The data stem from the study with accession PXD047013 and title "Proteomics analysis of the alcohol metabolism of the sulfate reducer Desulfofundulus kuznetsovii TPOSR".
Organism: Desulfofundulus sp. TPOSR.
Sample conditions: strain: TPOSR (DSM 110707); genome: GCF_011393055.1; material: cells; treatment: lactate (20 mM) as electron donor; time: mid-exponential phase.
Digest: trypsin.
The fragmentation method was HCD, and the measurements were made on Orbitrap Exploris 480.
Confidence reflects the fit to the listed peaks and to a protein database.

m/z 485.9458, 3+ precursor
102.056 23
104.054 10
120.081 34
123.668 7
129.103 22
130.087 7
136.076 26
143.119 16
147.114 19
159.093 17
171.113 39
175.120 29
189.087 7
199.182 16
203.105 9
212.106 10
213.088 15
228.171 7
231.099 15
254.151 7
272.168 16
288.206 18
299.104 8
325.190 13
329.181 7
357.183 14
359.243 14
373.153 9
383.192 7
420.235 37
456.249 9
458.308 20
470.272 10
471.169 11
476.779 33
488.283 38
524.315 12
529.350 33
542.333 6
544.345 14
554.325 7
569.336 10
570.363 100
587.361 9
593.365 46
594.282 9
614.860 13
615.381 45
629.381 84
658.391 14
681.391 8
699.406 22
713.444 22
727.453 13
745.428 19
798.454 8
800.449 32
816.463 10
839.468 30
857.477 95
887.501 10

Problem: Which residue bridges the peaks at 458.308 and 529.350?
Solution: Gap 71.042: alanine (A), residue mass 71.037.

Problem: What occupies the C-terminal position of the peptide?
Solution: R, that is, arginine.

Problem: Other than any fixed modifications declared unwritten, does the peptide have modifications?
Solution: No, none to report.

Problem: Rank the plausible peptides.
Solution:
1) VADAVLAASEAGLIR (confidence 99%)

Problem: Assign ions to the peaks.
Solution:
175.120,y1+
288.206,y2+
458.308,y4+
529.350,y5+
658.391,y6+
745.428,y7+
816.463,y8+
887.501,y9+
171.113,b2+
357.183,b4+
456.249,b5+
569.336,b6+
798.454,y8-H2O+
143.119,a2+
102.056,immonium E